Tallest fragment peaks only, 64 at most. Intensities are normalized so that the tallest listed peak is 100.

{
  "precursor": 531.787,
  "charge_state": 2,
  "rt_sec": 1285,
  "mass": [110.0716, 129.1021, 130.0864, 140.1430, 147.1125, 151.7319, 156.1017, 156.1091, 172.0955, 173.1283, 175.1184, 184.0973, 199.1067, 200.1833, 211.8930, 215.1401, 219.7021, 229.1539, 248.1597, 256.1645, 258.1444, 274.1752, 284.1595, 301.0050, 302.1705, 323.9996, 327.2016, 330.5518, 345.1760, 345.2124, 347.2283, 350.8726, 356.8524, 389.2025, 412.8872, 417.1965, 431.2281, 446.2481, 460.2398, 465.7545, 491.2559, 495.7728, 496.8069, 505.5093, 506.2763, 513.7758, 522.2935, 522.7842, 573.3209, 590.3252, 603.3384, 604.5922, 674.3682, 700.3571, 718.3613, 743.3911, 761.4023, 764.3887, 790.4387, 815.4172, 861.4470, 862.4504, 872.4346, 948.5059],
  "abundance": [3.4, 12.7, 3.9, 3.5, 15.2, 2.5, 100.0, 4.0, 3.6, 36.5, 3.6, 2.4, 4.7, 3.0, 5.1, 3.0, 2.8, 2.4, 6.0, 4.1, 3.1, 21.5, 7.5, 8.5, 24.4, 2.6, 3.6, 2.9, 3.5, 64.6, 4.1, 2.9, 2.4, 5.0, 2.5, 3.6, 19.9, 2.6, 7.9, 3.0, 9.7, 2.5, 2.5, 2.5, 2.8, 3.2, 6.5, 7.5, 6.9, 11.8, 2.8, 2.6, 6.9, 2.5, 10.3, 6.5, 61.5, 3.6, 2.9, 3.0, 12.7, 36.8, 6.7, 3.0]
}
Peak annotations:
mz,ion
147.1125,y1 +K
248.1597,y2 +T
345.2124,y3 +P
460.2398,y4 +D
573.3209,y5 +L
674.3682,y6 +T
761.4023,y7 +S
862.4504,y8 +T
302.1705,b2 +K[Lactyl]T
389.2025,b3 +S
603.3384,b5 +TL
718.3613,b6 +D
815.4172,b7 +P
129.1021,y1-H2O
130.0864,y1-NH3
327.2016,y3-H2O
743.3911,y7-H2O
284.1595,b2-H2O
173.1283,a1
274.1752,a2
522.7842,prec-H2O²⁺
199.1067,internal PT
215.1401,internal TL
417.1965,internal STLD
Proposed sequence: K[Lactyl]TSTLDPTK
Estimated confidence: probable, 90%
Theoretical neutral mass: 1061.5605 Da | Explained intensity: 57% | Bond coverage: 8 of 8 | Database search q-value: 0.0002 | Order not shown by the fragments: none

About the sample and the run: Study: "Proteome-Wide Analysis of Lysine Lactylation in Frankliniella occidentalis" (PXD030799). Organism(s): Frankliniella sp. BIOUG14947-G11. The protein sample was treated with trypsin for digestion. Instrument: Q Exactive HF (fragmentation by HCD).